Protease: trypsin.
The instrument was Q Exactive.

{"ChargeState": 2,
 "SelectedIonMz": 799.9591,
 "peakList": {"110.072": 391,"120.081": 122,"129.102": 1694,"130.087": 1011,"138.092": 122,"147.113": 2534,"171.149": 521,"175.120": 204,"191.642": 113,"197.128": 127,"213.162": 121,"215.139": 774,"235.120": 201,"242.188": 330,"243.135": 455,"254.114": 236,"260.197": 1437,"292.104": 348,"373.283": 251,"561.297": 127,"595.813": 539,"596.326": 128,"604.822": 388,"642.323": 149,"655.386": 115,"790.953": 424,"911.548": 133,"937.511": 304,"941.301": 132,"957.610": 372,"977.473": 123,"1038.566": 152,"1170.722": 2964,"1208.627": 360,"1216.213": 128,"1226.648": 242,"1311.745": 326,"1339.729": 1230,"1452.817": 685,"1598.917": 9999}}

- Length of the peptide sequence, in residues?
  The peptide is 15 residues long.

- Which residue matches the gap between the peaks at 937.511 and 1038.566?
  The separation is 101.055, consistent with threonine (T) at residue mass 101.048.

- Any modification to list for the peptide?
  Yes. The peptide carries the following: deamidation on N4.

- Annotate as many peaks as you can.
  129.102 = y1-H2O | 130.087 = y1-NH3 | 147.113 = y1 | 197.128 = int. PV | 215.139 = a2 | 242.188 = y2-H2O | 243.135 = b2 | 260.197 = y2 | 373.283 = y3 | 561.297 = b11-H2O 2+ | 604.822 = b12-H2O 2+ | 642.323 = b6 | 790.953 = p-H2O 2+ | 937.511 = b9 | 957.610 = y9 | 1038.566 = b10 | 1170.722 = y11 | 1208.627 = b12-H2O | 1226.648 = b12 | 1339.729 = b13 | 1452.817 = b14 | 1598.917 = p

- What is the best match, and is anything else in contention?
  #1 ELAN[+0.9840]GRPVVTTSLLK, confident, 98%

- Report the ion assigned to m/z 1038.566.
  m/z 1038.566 is assigned as b10, that is, the first 10 residues (ELANGRPVVT), charge 1+.

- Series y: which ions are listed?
  y1, y2, y3, y9 and y11.